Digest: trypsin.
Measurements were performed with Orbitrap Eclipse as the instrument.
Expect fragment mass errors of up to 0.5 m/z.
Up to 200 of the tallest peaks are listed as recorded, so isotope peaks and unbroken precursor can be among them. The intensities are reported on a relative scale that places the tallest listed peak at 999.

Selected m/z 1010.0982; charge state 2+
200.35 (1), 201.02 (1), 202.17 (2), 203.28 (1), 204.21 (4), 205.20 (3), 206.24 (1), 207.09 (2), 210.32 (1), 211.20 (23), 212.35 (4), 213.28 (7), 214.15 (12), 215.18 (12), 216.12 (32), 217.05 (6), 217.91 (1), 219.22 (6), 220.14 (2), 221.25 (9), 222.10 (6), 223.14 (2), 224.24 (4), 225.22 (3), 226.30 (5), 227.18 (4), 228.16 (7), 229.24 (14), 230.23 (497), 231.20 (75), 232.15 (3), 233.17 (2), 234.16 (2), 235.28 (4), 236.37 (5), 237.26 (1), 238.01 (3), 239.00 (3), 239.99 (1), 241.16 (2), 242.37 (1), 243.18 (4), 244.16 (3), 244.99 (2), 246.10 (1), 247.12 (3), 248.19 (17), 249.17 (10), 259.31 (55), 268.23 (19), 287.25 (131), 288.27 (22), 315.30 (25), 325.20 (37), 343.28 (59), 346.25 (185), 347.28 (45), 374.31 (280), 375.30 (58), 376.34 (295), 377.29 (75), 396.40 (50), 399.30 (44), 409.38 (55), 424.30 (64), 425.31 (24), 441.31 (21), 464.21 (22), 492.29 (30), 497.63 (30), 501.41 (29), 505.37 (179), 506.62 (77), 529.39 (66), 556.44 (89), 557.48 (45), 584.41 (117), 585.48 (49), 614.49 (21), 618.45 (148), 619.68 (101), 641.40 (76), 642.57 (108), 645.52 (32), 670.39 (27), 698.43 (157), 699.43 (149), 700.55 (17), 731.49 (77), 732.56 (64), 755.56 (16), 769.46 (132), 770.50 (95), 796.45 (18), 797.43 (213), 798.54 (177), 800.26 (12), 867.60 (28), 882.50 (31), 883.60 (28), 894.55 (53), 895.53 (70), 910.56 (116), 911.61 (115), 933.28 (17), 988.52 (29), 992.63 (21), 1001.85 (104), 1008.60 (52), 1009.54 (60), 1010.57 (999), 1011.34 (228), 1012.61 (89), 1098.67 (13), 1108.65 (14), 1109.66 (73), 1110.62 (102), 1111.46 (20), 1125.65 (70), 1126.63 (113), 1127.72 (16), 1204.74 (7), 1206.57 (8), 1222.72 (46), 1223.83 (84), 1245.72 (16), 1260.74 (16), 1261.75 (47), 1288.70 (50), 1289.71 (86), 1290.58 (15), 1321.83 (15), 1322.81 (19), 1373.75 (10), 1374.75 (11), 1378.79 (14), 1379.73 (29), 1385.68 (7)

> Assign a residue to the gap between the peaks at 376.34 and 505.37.
The spacing of 129.03 matches glutamate (E), whose residue mass is 129.04.

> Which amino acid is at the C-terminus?
Lysine, written K.

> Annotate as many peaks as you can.
y1 = 376.34, y2 = 505.37, y3 = 618.45, y4 = 731.49, y5 = 894.55, y7 = 1109.66, y8 = 1222.72, y9 = 1321.83, y10 = 1378.79, b1 = 287.25, b2 = 374.31, b4 = 584.41, b5 = 641.40, b6 = 698.43, b7 = 797.43, b8 = 910.56, b10 = 1125.65, b11 = 1288.70, b10-NH3 = 1108.65, a1 = 259.31, a2 = 346.25, a4 = 556.44, a6 = 670.39, a11 = 1260.74, b2 13C = 375.30, y1 13C = 377.29, b4 13C = 585.48

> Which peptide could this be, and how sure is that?
(tmt)-GSPLGGVITNYLLEK(tmt)
Match probability: 99%
Could also be: none in contention

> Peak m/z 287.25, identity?
Ion b1 is the peak at m/z 287.25: the first residue (G), charge 1+.

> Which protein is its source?
Unconventional myosin-Ia (Myo1a, O88329), residues 171 to 185.

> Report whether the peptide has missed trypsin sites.
None present.

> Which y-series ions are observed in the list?
y1, y2, y3, y4, y5, y7, y8, y9 and y10.